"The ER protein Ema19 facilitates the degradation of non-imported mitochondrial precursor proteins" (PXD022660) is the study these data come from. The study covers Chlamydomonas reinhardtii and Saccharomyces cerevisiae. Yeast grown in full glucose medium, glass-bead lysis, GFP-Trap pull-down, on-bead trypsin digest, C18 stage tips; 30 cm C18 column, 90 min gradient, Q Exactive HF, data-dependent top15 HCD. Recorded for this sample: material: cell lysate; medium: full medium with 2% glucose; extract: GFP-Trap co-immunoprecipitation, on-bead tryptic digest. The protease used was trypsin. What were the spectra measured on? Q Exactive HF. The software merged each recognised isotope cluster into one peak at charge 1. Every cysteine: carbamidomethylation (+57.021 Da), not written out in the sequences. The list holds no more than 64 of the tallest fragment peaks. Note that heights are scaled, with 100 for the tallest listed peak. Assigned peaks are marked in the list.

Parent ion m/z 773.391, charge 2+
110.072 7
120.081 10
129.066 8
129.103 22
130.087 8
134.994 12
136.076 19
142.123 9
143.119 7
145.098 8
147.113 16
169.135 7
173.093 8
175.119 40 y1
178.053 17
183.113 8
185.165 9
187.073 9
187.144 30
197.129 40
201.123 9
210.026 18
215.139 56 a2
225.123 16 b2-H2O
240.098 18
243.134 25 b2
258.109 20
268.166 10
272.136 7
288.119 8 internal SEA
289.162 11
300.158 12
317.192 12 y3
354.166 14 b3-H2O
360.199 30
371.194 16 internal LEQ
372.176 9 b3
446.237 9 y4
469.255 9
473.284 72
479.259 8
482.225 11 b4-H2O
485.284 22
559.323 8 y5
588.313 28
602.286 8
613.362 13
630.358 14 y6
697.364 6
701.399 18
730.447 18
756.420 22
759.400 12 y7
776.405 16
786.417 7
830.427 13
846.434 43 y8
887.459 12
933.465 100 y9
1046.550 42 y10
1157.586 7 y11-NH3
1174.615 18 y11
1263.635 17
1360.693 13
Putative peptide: ELEQLSSEALEAAR
Conf.: firm
Modifications: none | Calculated mass: 1544.7682 Da | Matched intensity: 40% | Bonds covered: 11 of 13 | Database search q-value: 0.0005 | From protein: Large ribosomal subunit protein uL16 (RPL10, P41805) | Taxon: Saccharomyces cerevisiae | Measured neutral mass: 1544.767 Da | Specificity: one end was not made by the enzyme